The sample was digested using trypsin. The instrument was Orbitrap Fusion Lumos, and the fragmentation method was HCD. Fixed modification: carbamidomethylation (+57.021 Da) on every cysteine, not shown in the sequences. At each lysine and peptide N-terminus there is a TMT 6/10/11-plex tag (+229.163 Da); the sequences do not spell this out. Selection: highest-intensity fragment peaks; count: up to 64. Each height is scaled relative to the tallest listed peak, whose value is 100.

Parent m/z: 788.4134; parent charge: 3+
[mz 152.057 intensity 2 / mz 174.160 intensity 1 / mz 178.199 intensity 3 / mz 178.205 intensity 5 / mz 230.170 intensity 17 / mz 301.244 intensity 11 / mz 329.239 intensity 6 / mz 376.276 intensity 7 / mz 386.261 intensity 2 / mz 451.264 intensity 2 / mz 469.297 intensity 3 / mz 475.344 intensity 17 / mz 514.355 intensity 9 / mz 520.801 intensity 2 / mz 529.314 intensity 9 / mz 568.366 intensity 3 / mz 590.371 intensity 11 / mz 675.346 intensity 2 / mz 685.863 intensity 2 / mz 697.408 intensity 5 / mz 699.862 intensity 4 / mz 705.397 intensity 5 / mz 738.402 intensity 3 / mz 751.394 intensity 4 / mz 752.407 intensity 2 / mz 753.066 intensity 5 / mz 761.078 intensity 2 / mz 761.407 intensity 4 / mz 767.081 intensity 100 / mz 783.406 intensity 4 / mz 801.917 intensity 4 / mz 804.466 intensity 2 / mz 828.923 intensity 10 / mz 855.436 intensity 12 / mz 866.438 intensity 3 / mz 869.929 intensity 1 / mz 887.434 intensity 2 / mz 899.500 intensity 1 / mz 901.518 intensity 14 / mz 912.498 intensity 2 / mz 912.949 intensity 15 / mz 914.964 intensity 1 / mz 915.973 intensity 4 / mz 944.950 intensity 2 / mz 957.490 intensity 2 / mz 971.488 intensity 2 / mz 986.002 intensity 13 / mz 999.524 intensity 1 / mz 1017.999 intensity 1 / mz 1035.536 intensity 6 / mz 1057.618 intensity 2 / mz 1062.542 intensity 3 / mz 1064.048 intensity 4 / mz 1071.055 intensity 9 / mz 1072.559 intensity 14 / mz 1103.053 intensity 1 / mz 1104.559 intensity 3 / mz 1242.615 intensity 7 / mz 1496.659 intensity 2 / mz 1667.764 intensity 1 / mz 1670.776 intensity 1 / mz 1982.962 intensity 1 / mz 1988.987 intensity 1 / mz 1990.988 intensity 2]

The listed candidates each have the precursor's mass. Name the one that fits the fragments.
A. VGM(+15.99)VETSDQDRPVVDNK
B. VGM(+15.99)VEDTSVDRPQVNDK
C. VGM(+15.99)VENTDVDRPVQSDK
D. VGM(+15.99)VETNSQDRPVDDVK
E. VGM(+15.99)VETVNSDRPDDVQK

D
b and y ions matched: 9 for A, 8 for B, 8 for C, 19 for D and 9 for E.

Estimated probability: 99%
Fragment ions:
  376.276 y1
  475.344 y2
  590.371 y3
  705.397 y4
  804.466 y5
  901.518 y6
  451.264 y6 2+
  1057.618 y7
  529.314 y7 2+
  751.394 y11 2+
  801.917 y12 2+
  866.438 y13 2+
  915.973 y14 2+
  1017.999 y16 2+
  329.239 b1
  386.261 b2
  761.407 b5
  887.434 b14 2+
  944.950 b15 2+
  520.801 y7-NH3 2+
  685.863 y10-NH3 2+
  986.002 y16-CH4SO 2+
  469.297 b3-CH4SO
  568.366 b4-CH4SO
  697.408 b5-CH4SO
  912.498 b7-CH4SO
  1242.615 b10-CH4SO
  301.244 a1
  767.081 precursor-CH4SO 3+
  230.170 tag ion